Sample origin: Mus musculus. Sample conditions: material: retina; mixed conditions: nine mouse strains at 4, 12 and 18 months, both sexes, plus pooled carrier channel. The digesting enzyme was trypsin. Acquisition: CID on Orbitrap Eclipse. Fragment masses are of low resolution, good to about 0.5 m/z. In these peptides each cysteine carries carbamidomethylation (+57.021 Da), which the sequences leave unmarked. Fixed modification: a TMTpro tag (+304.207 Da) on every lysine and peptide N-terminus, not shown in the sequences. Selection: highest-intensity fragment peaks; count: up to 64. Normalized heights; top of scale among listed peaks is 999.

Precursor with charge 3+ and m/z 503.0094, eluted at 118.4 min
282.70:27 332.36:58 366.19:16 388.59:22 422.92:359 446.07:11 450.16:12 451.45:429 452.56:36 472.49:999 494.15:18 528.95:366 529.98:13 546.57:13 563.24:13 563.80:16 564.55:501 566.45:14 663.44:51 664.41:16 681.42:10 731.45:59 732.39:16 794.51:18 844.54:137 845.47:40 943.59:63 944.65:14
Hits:
  VVDLLVIK, 0.80
  VLVDLVLK, 0.05
  other, 0.15
Observed mass: 1506.006 Da
Peak assignments (best match):
282.70 → y2++
332.36 → y3++
388.59 → y4++
422.92 → b5++
451.45 → y1+
452.56 → y1+ isotope
472.49 → b6++
528.95 → b7++
564.55 → y2+
663.44 → y3+
664.41 → y3+ isotope
731.45 → b4+
732.39 → b4+ isotope
844.54 → b5+
845.47 → b5+ isotope
943.59 → b6+
944.65 → b6+ isotope